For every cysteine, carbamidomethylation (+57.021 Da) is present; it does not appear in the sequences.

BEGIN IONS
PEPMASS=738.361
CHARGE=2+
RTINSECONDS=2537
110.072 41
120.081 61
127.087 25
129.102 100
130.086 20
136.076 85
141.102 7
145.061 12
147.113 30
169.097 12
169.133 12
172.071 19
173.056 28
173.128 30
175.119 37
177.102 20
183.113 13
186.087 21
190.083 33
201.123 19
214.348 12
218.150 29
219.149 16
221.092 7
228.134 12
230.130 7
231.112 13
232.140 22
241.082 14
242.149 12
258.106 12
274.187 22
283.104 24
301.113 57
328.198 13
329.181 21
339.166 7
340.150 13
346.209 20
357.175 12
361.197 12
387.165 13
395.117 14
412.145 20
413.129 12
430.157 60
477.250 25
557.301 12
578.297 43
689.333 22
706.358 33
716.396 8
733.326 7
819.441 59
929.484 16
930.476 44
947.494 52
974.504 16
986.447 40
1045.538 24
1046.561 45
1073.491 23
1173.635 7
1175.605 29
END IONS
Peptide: DGQEVQLQTMQAK (99%)
PTMs: none
Explained intensity: 57%
Precursor neutral mass: 1474.707 Da
Order not shown by the fragments: D1-G2
Interpreted peaks:
- 129.102: y1-H2O
- 430.157: b4
- 819.441: y7
- 301.113: b3
- 947.494: y8
- 1046.561: y9
- 930.476: y8-NH3
- 578.297: y5
- 706.358: y6
- 147.113: y1
- 1175.605: y10
- 218.150: y2
- 173.056: b2
- 477.250: y4
- 283.104: b3-H2O
- 689.333: y6-NH3
- 329.181: y3-NH3
- 186.087: int. GQ
- 412.145: b4-H2O
- 346.209: y3
- 130.086: y1-NH3
- 201.123: y2-NH3
- 929.484: y8-H2O
- 328.198: y3-H2O
- 413.129: b4-NH3
- 357.175: int. QEV
- 258.106: int. QE
- 228.134: int. VQ
- 242.149: int. QL
- 145.061: a2
- 339.166: int. QEV-H2O

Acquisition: The sample analysed here came from Dreissena polymorpha. Peptides were generated by digestion with trypsin. Run on Q Exactive.